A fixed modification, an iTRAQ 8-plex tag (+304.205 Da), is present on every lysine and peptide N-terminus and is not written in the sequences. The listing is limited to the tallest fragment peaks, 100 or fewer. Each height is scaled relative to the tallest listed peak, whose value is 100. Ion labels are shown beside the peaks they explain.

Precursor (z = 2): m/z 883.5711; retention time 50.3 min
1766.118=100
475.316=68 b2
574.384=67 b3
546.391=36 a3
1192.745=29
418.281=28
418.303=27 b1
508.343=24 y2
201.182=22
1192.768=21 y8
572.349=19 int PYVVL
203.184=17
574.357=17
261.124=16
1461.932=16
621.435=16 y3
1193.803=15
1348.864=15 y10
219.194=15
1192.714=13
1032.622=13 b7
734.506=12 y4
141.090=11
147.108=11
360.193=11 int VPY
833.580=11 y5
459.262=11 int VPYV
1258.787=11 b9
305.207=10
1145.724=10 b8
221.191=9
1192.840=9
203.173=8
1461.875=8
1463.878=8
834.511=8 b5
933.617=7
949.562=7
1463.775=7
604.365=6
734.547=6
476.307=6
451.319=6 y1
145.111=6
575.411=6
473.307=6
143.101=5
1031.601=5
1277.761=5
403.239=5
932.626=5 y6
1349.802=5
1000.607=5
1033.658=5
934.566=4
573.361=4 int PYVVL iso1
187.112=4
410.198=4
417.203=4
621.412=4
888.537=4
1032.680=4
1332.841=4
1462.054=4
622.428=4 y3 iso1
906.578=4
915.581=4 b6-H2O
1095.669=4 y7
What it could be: {"LGVPYVVLIGK": "very high"}
Modifications: only the fixed ones | Molecular formula: C71[13C]14H144N18[15N]2O19 | Calculated monoisotopic mass: 1765.1327 Da | Mass error: -2.9 ppm | Share of listed intensity explained: 45% | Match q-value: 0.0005 | Neutral mass: 1765.128 Da

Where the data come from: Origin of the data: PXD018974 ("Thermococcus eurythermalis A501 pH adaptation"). Source species: Thermococcus eurythermalis. Conditions of this sample: strain: A501; material: cells; medium: Thermococcales rich medium; time: mid-exponential phase; mixed conditions: pH 4, pH 7 (control), pH 9; genome: CP008887-CP008888. Protein cleavage by trypsin. MS used: TripleTOF 5600.